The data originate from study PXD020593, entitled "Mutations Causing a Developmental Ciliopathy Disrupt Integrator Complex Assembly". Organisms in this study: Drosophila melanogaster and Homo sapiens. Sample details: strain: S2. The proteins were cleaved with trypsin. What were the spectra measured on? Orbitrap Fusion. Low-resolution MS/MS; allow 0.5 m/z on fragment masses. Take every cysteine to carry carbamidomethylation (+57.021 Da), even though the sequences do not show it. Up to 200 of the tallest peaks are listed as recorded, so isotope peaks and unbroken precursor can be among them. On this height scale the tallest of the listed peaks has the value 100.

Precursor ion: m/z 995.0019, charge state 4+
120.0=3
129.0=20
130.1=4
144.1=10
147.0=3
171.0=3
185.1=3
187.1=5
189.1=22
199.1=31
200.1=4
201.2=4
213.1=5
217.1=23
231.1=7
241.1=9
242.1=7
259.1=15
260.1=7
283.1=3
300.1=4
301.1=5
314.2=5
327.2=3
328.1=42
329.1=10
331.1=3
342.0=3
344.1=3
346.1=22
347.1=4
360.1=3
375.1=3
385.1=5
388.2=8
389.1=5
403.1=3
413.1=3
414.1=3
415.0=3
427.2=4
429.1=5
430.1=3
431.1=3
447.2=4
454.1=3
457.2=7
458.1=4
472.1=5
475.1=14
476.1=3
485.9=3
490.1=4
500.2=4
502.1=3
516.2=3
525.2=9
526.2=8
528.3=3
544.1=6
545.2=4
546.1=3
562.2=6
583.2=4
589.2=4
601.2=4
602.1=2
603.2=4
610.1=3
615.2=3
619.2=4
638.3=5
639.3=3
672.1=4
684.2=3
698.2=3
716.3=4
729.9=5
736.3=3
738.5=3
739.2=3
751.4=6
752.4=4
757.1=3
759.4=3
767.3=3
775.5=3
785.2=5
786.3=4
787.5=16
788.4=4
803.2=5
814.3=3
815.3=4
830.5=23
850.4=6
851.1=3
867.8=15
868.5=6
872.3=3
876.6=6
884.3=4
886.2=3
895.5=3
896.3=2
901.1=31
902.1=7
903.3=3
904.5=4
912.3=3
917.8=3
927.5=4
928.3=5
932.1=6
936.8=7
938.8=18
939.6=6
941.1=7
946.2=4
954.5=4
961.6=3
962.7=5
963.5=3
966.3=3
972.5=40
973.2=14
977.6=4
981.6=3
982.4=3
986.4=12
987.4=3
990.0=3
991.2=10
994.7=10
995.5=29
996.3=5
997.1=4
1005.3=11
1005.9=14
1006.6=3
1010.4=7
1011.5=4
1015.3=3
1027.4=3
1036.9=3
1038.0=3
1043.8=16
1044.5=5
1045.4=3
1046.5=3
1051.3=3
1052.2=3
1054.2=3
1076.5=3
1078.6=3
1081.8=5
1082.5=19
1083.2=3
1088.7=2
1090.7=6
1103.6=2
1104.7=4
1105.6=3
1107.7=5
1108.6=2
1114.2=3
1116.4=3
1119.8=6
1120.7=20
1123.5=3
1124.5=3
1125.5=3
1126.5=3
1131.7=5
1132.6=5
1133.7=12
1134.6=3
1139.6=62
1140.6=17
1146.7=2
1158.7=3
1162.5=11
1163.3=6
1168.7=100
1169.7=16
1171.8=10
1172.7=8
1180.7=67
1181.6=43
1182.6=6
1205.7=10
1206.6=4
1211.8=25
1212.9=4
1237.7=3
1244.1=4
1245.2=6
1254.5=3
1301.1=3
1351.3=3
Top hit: DTEESGDDDVTIVLKPGPQTEQQKENLCVLLHGALK [0.99]
Mods: only the fixed ones; Chemical formula: C169H278N46O62S; Error: +1.2 ppm; Backbone bonds with an ion: 20 of 35; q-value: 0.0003; Taxon: Drosophila melanogaster; Measured neutral mass: 3975.978 Da
Peak assignments: y1-H2O 129.0 | y1 147.0 | a2 189.1 | b2-H2O 199.1 | b2 217.1 | b3-H2O 328.1 | y3 331.1 | b3 346.1 | y4 388.2 | b4 475.1 | b4 M+1 476.1 | y5 525.2 | b6 619.2 | y6 638.3 | y7 751.4 | y7 M+1 752.4 | y21+++ 787.5 | y24+++ 901.1 | y25+++ 938.8 | y26+++ 972.5 | y17++ 991.2 | y27+++ 1005.3 | y9 1010.4 | y9 M+1 1011.5 | y28+++ 1043.8 | y31+++ 1139.6 | y21-H2O++ 1171.8 | y21++ 1180.7 | y11 1237.7